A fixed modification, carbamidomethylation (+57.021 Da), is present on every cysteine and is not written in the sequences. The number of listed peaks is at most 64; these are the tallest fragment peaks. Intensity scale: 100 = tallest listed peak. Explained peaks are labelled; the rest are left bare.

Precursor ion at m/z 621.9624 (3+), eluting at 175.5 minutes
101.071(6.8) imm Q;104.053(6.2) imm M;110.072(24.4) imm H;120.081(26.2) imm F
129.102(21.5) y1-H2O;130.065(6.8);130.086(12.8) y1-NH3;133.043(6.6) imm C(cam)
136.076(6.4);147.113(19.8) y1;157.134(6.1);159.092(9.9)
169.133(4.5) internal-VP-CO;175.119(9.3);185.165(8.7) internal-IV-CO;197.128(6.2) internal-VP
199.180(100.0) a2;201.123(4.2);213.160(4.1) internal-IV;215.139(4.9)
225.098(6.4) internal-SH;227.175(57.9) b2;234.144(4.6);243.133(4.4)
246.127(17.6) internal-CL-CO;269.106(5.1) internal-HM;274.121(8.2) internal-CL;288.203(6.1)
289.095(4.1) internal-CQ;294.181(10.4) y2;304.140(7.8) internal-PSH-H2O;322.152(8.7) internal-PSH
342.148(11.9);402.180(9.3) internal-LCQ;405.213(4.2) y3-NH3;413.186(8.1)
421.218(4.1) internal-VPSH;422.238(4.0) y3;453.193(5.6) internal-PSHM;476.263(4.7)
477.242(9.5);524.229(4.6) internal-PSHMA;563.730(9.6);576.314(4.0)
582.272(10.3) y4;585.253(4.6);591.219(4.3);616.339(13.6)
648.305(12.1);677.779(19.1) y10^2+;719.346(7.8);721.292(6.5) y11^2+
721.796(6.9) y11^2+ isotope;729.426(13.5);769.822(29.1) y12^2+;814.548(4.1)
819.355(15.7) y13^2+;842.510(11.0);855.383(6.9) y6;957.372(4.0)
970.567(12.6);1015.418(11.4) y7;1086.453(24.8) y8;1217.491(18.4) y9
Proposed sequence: LIVPSHMACCLCQFK (high)
Monoisotopic mass: 1862.8664 Da
Precursor mass error: -0.5 ppm
Intensity explained: 74%
Order taken from the database: C10-L11

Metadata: Sample organism: Homo sapiens. Sample details: material: ejaculated spermatozoa. Protease used: trypsin. Dissociation method: HCD.